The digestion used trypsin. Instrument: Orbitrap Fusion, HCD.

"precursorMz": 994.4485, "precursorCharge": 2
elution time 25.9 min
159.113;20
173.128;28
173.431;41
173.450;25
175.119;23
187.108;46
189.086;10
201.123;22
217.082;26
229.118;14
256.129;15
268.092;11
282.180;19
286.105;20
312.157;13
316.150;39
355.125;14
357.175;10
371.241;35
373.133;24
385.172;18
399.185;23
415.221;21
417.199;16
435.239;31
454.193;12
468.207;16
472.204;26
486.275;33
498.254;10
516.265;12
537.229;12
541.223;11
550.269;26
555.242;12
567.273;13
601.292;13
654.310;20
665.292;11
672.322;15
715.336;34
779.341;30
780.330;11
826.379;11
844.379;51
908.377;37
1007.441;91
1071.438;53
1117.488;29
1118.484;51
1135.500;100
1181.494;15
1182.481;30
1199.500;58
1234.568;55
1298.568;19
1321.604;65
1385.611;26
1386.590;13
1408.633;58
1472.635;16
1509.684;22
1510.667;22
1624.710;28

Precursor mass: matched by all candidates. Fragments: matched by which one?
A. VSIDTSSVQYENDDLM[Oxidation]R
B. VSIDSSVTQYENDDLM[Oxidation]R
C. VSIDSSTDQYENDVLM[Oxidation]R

Which one? A, VSIDTSSVQYENDDLM[Oxidation]R.

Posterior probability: 0.99
Ions assigned: 159.113: a(2)+, 175.119: y(1)+, 187.108: b(2)+, 282.180: b(3)-H2O+, 316.150: int SID, 371.241: y(3)-CH4SO+, 415.221: b(4)+, 417.199: int SIDT, 435.239: y(3)+, 498.254: b(5)-H2O+, 516.265: b(5)+, 550.269: y(4)+, 601.292: y(5)-CH4SO+, 665.292: y(5)+, 672.322: b(7)-H2O+, 715.336: y(6)-CH4SO+, 779.341: y(6)+, 844.379: y(7)-CH4SO+, 908.377: y(7)+, 1007.441: y(8)-CH4SO+, 1071.438: y(8)+, 1135.500: y(9)-CH4SO+, 1181.494: y(9)-H2O+, 1182.481: y(9)-NH3+, 1199.500: y(9)+, 1234.568: y(10)-CH4SO+, 1298.568: y(10)+, 1321.604: y(11)-CH4SO+, 1385.611: y(11)+, 1408.633: y(12)-CH4SO+, 1472.635: y(12)+, 1509.684: y(13)-CH4SO+, 1624.710: y(14)-CH4SO+